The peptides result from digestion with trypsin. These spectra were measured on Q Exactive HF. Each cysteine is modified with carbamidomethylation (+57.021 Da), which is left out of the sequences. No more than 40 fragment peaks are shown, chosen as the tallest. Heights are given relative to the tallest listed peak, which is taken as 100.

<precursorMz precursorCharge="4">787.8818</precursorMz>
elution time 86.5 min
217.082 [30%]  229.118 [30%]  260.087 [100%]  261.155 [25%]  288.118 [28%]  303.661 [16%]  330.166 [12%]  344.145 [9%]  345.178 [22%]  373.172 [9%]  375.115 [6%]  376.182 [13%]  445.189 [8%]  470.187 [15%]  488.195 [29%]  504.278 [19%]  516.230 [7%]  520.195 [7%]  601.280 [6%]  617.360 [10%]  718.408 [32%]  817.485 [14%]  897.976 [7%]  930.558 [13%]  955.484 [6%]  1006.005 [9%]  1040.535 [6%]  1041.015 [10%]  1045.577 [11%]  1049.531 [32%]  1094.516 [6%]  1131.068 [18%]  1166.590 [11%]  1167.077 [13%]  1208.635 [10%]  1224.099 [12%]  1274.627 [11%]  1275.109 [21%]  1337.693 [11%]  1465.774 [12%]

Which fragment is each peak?
b(3) (260.087), y(18)^2+ (1049.531), y(6) (718.408), TD internal (217.082), DI internal (229.118), b(5) (488.195), TDA internal (288.118), y(2) (261.155), a(4) (345.178), y(4) (504.278), y(19)^2+ (1131.068), b(5)-H2O (470.187), y(7) (817.485), y(3) (376.182), y(8) (930.558), DIT internal (330.166), y(21)^2+ (1224.099), y(12) (1465.774), y(9) (1045.577), y(20)^2+ (1166.590), y(11) (1337.693), y(22)^2+ (1274.627), y(5) (617.360), y(18)-NH3^2+ (1041.015), y(10) (1208.635), b(4) (373.172), DID internal (344.145), y(17)^2+ (1006.005), DITD internal (445.189), y(15)^2+ (897.976), b(6) (601.280), y(16)^2+ (955.484), y(18)-H2O^2+ (1040.535)

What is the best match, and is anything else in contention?
SGDIDITDAYSTDSEIKEYDLVTLKDNK 0.99